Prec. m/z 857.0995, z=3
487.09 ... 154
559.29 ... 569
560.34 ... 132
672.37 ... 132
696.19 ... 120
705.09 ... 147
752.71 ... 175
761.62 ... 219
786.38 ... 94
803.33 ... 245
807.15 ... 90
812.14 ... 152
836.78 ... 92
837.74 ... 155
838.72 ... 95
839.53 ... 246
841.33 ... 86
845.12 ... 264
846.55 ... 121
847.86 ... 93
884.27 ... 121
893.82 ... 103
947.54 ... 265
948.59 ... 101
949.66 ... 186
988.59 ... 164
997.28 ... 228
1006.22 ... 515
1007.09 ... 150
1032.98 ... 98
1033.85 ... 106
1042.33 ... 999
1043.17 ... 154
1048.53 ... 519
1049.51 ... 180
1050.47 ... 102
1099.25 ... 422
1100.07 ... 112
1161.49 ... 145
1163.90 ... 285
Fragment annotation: 1042.33 = y20++ | 559.29 = y5 | 1048.53 = y10 | 1006.22 = b19++ | 1099.25 = y21++ | 1163.90 = y22++ | 947.54 = y9 | 803.33 = y7 | 761.62 = b14++ | 949.66 = b18++ | 1049.51 = y10 isotope | 487.09 = b4 | 812.14 = b15++ | 705.09 = b13++ | 1161.49 = y11 | 560.34 = y5 isotope | 672.37 = y6 | 846.55 = b16-H2O++ | 893.82 = y17++ | 948.59 = y9 isotope | 786.38 = y7-NH3 or y15++
Sequence: NEENPEASKPAQLLTSGMIPLSDK - probable
Chemical formula: C109H181N29O40S | Intensity explained: 68% | Backbone bonds with an ion: 10 of 23 | Measured neutral mass: 2568.277 Da

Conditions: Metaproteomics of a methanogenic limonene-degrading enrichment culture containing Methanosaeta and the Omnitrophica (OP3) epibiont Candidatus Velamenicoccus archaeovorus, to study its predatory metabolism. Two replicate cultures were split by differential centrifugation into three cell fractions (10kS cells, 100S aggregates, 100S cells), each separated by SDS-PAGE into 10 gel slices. Conditions of this sample: run type: fraction series; organism: Methanosaeta and Candidatus Velamenicoccus archaeovorus (enrichment culture); material: cells; medium: methanogenic medium with limonene as carbon source; extract: 10 000 S pellet (10kS cells); fraction: gel slice 01. The sample was digested using trypsin. Spectra were recorded on LTQ Orbitrap Velos using CID fragmentation. Expect fragment mass errors of up to 0.5 m/z.